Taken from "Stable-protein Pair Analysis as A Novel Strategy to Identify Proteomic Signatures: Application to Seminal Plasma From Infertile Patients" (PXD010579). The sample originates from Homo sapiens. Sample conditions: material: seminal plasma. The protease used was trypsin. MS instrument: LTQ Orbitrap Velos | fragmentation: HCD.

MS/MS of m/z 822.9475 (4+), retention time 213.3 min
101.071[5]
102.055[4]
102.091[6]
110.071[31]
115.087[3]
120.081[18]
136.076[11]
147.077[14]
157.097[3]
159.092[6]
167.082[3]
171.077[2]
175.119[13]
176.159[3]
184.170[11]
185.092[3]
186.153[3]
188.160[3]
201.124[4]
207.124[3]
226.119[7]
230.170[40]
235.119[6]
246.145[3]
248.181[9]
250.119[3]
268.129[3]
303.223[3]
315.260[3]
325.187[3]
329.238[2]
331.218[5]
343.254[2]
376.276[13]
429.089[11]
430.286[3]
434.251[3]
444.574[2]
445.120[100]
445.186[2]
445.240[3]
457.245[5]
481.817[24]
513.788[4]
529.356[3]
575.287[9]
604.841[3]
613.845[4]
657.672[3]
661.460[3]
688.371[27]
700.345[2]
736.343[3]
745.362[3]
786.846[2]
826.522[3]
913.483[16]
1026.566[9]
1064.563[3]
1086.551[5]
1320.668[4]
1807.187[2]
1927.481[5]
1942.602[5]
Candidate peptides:
#1 (tmt)-TDELPQLVTLPHPNLHGPEILDVPSTVQ	0.90
Modifications: a TMT 6/10/11-plex tag on the N-terminus; Theoretical neutral mass: 3287.7604 Da; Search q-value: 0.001; Source protein: Fibronectin (FN1, P02751); Protein positions: 2082-2109; Measured neutral mass: 3287.761 Da; Cleavage: one end was not made by the enzyme; Residues whose order the peaks leave open: D2-E3, P5-Q6, V8-T26
Marked peaks: cleaved tag (230.170), imm(H) (110.071), b4+ (688.371), b6+ (913.483), y1+ (147.077), b7+ (1026.566), b3+ (575.287), imm(Q) (101.071), b1+ (331.218), imm(E) (102.055), internal PNL (325.187), a1+ (303.223), y2+ (246.145)